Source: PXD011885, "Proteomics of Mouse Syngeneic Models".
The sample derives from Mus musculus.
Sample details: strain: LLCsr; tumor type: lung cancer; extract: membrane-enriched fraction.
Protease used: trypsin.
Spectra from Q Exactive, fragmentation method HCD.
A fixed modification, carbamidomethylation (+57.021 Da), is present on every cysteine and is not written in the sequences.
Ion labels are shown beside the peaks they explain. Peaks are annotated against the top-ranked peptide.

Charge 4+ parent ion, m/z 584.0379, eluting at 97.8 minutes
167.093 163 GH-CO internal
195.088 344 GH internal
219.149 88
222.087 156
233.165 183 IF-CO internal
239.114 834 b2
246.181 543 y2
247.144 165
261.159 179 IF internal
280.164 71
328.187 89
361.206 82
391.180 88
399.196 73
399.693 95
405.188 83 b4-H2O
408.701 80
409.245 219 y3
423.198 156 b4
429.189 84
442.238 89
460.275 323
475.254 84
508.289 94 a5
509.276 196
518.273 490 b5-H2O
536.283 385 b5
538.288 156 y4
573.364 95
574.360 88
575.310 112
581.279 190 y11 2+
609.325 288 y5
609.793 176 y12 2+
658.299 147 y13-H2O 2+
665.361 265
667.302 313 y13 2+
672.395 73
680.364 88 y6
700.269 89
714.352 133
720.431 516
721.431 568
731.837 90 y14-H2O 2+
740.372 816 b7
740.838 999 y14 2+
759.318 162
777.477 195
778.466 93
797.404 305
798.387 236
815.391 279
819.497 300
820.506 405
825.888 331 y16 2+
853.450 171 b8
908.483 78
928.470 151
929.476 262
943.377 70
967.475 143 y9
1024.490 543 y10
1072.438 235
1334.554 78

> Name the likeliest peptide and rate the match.
- THPSIFGIFDGHGGETAAEYVK, 0.99

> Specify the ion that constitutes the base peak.
The signal at m/z 740.838 is annotated y14 2+: the last 14 residues (FDGHGGETAAEYVK), charge 2+.

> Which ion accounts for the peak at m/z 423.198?
For m/z 423.198, the assignment is b4: the first 4 residues (THPS), charge 1+.

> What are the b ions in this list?
b2, b4, b5, b7 and b8.

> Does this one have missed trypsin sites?
Missed cleavages: none.